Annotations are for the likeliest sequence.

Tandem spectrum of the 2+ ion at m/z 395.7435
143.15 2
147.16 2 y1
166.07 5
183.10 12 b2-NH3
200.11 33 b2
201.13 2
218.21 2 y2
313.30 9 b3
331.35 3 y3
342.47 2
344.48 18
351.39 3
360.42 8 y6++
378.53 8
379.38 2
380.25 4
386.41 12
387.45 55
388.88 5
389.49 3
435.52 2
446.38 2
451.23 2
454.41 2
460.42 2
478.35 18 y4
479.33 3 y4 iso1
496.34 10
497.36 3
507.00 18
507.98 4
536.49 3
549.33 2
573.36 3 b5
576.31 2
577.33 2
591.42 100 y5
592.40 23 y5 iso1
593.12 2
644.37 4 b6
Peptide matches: {"AQLFLAK": "99%"}
PTMs: none
Theoretical neutral mass: 789.4749 Da
Error: -3.1 ppm
Bond coverage: 6 of 6
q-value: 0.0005
From protein: Uncharacterized protein (A0A8W8KZA3)
Observed mass: 789.472 Da

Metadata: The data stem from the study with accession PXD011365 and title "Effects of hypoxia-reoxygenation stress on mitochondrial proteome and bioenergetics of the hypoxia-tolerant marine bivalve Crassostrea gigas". The analysed material came from Magallana gigas. The digesting enzyme was trypsin. The fragment scans are low resolution (about ±0.5 m/z).